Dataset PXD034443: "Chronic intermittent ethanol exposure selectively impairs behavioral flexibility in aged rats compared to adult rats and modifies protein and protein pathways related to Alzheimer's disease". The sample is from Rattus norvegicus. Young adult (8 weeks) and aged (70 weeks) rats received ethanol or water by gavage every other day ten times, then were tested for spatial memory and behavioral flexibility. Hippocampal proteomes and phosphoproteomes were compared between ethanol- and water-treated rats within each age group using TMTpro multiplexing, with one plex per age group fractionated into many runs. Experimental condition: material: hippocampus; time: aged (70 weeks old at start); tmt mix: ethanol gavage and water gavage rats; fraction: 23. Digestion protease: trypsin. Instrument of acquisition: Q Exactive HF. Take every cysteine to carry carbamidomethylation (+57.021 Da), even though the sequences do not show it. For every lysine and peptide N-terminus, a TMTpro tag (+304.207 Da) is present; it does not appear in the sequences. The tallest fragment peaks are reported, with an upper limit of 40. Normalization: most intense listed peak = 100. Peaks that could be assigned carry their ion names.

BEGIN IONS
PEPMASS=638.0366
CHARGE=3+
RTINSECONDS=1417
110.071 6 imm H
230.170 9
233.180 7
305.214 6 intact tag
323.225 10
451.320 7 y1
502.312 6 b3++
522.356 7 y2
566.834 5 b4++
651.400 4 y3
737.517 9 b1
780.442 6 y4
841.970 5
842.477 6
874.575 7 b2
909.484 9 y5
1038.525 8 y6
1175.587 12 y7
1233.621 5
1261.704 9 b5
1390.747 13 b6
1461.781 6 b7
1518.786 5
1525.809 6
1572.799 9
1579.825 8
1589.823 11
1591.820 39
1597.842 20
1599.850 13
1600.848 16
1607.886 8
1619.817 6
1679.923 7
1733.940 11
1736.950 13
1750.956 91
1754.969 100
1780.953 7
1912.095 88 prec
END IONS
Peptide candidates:
1. KHEEEEAK - 99%
Molecular formula: C65[13C]21H141N15[15N]6O26
Precursor error: -0.2 ppm
Explained intensity: 34%
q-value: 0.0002
Species: Rattus norvegicus